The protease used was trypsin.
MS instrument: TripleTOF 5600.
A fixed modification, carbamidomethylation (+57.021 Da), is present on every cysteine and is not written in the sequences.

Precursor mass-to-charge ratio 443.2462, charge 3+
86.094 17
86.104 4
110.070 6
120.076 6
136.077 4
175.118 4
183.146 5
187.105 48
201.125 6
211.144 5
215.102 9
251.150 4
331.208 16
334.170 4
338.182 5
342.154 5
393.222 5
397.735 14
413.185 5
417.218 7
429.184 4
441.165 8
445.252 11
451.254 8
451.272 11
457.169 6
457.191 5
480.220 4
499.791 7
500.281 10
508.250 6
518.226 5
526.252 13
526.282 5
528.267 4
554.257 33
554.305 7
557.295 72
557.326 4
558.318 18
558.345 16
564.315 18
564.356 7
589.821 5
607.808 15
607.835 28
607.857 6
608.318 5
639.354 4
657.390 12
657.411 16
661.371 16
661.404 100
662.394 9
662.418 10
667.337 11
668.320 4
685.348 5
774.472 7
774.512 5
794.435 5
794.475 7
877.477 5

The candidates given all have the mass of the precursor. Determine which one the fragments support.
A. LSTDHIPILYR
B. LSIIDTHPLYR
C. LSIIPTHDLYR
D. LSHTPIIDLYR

Final answer: A, LSTDHIPILYR. The number of matched b and y ions is 14 for A, 7 for B, 7 for C and 8 for D.

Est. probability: 0.99
Peak annotations: 86.09 -> imm. L/I | 110.07 -> imm. H | 136.08 -> imm. Y | 175.12 -> y1 | 201.13 -> b2 | 331.21 -> y5 2+ | 334.17 -> b6 2+ | 338.18 -> y2 | 451.27 -> y3 | 554.26 -> b5 | 564.32 -> y9 2+ | 564.36 -> y4 | 607.84 -> y10 2+ | 661.40 -> y5 | 667.34 -> b6 | 774.47 -> y6 | 877.48 -> b8